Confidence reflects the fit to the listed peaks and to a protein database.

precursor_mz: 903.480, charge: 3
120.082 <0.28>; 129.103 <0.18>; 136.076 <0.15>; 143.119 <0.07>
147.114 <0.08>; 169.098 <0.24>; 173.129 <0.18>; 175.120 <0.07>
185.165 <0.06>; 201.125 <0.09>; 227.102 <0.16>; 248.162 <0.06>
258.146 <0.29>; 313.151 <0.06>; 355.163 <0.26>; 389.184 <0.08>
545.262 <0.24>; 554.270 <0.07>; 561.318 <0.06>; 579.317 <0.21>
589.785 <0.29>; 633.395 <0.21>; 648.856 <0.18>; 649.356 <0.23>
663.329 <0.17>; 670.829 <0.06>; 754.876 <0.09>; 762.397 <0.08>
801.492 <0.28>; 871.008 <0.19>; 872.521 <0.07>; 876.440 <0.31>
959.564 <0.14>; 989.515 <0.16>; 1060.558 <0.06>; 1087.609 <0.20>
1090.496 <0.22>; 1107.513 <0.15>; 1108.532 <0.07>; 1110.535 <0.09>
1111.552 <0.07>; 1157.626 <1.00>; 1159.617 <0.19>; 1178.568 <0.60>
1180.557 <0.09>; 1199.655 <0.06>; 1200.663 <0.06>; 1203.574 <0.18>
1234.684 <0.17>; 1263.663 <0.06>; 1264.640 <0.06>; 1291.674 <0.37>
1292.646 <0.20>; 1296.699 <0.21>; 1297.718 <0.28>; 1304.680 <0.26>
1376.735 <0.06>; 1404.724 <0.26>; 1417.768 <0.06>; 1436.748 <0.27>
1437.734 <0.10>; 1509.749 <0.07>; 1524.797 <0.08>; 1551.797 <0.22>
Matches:
  RLYQMQETGALLFPAINVNDSVTK (99%)
Explained intensity: 52% | Bond coverage: 13 of 23 | From protein: Adenosylhomocysteinase 2 (SAHH2, Q9LK36) | Order taken from the database: R1-Q4, M5-G9, N19-V22
Fragment annotation:
120.082 <0.28> = F immonium; 129.103 <0.18> = y1-H2O; 136.076 <0.15> = Y immonium; 143.119 <0.07> = unknown
147.114 <0.08> = y1; 169.098 <0.24> = PA internal; 173.129 <0.18> = VT-CO internal; 175.120 <0.07> = unknown
185.165 <0.06> = unknown; 201.125 <0.09> = VT internal; 227.102 <0.16> = unknown; 248.162 <0.06> = y2
258.146 <0.29> = unknown; 313.151 <0.06> = unknown; 355.163 <0.26> = unknown; 389.184 <0.08> = unknown
545.262 <0.24> = b9-H2O 2+; 554.270 <0.07> = b9 2+; 561.318 <0.06> = b4; 579.317 <0.21> = y11 2+
589.785 <0.29> = b10 2+; 633.395 <0.21> = unknown; 648.856 <0.18> = unknown; 649.356 <0.23> = unknown
663.329 <0.17> = y6; 670.829 <0.06> = unknown; 754.876 <0.09> = unknown; 762.397 <0.08> = y7
801.492 <0.28> = unknown; 871.008 <0.19> = unknown; 872.521 <0.07> = unknown; 876.440 <0.31> = y8
959.564 <0.14> = unknown; 989.515 <0.16> = y9; 1060.558 <0.06> = y10; 1087.609 <0.20> = unknown
1090.496 <0.22> = b9-NH3; 1107.513 <0.15> = b9; 1108.532 <0.07> = unknown; 1110.535 <0.09> = unknown
1111.552 <0.07> = unknown; 1157.626 <1.00> = y11; 1159.617 <0.19> = unknown; 1178.568 <0.60> = b10
1180.557 <0.09> = unknown; 1199.655 <0.06> = unknown; 1200.663 <0.06> = unknown; 1203.574 <0.18> = unknown
1234.684 <0.17> = unknown; 1263.663 <0.06> = unknown; 1264.640 <0.06> = unknown; 1291.674 <0.37> = unknown
1292.646 <0.20> = unknown; 1296.699 <0.21> = unknown; 1297.718 <0.28> = unknown; 1304.680 <0.26> = y12
1376.735 <0.06> = a12; 1404.724 <0.26> = b12; 1417.768 <0.06> = y13; 1436.748 <0.27> = unknown
1437.734 <0.10> = unknown; 1509.749 <0.07> = unknown; 1524.797 <0.08> = unknown; 1551.797 <0.22> = b13

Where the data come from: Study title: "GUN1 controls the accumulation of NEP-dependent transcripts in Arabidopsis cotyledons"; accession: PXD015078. The biological material was derived from Arabidopsis thaliana. Soluble proteins from ground 6 DAS seedlings in HEPES buffer, short SDS-PAGE, in-gel trypsin digestion; nanoLC on a 40 cm C18 column, 60 min gradient, Q Exactive HF DDA (top 30). Sample details: strain: Col-0; genotype: wild type; material: seedlings (cotyledons); treatment: lincomycin; time: 6 days after sowing; extract: soluble protein fraction. The protease here was trypsin.